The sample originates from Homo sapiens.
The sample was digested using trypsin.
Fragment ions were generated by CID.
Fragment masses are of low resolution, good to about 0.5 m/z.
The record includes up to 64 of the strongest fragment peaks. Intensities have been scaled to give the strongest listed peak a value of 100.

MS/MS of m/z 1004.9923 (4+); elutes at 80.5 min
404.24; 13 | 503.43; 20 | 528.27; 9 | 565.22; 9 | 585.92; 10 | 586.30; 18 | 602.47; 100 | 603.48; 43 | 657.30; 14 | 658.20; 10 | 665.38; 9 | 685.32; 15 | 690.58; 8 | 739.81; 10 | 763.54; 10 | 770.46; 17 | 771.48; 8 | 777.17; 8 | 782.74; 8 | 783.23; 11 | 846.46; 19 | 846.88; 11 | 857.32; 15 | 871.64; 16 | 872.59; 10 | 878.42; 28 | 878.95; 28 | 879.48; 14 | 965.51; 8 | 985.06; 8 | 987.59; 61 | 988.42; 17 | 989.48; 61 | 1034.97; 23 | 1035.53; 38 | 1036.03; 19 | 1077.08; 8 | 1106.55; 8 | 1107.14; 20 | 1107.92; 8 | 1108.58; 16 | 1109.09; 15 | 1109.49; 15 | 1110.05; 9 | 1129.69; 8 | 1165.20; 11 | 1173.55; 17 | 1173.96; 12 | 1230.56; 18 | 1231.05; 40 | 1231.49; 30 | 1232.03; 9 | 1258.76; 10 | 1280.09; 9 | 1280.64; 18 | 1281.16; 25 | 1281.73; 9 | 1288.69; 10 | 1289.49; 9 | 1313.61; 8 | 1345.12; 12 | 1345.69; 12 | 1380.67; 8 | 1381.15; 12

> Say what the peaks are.
763.54 y3, 1034.97 y15++, 690.58 y15+++, 1108.58 y16++, 1173.55 y17++, 782.74 y17+++, 1231.05 y18++, 1280.09 y19++, 1107.14 y26+++, 404.24 b1, 503.43 b2, 602.47 b3, 770.46 b5, 871.64 b6, 1129.69 b8, 1258.76 b9, 878.42 y4 or y12++, 603.48 b3 isotope, 771.48 b5 isotope, 872.59 b6 isotope

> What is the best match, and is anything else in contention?
1. [TMTpro]-VVVPATEEEAEVDEFPTDGEM[Oxidation]SAQEEDRRK[TMTpro]	secure, 99%

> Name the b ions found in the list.
b1, b2, b3, b5, b6, b8 and b9.

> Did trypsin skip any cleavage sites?
The number of missed sites is 2: after R28 and R29.